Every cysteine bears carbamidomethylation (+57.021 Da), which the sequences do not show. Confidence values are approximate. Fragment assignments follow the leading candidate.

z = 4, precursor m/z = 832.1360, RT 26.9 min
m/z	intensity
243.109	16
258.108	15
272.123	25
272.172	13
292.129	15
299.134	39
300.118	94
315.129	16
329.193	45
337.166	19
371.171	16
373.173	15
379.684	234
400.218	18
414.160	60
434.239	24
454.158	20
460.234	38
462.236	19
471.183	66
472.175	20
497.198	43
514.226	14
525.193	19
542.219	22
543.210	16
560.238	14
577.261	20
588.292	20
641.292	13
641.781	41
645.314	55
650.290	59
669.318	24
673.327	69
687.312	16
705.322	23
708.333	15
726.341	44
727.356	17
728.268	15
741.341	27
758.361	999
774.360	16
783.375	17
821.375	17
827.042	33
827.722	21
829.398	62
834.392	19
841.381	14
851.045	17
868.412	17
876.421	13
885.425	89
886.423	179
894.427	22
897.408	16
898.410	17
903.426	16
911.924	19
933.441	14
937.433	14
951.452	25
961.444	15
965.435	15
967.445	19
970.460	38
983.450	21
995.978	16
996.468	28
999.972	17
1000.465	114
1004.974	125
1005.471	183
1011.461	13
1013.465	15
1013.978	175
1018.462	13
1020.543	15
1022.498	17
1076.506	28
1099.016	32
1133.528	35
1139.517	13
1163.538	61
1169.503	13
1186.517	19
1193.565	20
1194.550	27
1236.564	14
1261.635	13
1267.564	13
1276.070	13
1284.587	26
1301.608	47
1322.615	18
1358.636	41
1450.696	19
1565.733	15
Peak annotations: 272.172 y2 +PR, 329.193 y3 +G, 460.234 y4 +M, 588.292 y5 +Q, 645.314 y6 +G, 758.361 y7 +P[+15.9949], 379.684 y7++, 829.398 y8 +A, 886.423 y9 +G, 1000.465 y10 +N, 1186.517 y12 +GE, 650.290 y13++ +P[+15.9949], 774.360 y25+++, 292.129 b3 +GFS, 462.236 b5 +GL, 577.261 b6 +D, 705.322 b8 +GA, 1005.471 b11 +KGD, 1076.506 b12 +A, 1133.528 b13 +G, 1301.608 b15 +PA, 1358.636 b16 +G, 885.425 b20++, 970.460 b22++ +P[+15.9949]G, 1013.978 b23++ +S, 1099.016 b25++ +P[+15.9949]G, 1163.538 b26++ +E, 1284.587 b29++ +NGA, 741.341 y7-NH3, 371.171 y7-NH3++, 1169.503 y12-NH3, 641.292 y13-H2O++, 641.781 y13-NH3++, 687.312 b8-H2O, 876.421 b20-H2O++, 933.441 b21-NH3++, 1004.974 b23-H2O++, 1276.070 b29-NH3++, 434.239 a5, 243.109 internal-NGA, 258.108 internal-P[+15.9949]GS, 299.134 internal-P[+15.9949]GQ, 300.118 internal-GEP[+15.9949], 315.129 internal-GSP[+15.9949]G, 373.173 internal-SGLD, 414.160 internal-P[+15.9949]GEN, 471.183 internal-P[+15.9949]GENG, 542.219 internal-P[+15.9949]GENGA
Putative peptide: GFSGLDGAKGDAGPAGPKGEP[+15.9949]GSP[+15.9949]GENGAP[+15.9949]GQMGPR, 70%
Observed mass: 3324.515 Da

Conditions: The sample comes from Homo sapiens. Proteins were subjected to digestion with trypsin. The mass spectrometer used for acquisition was Q Exactive.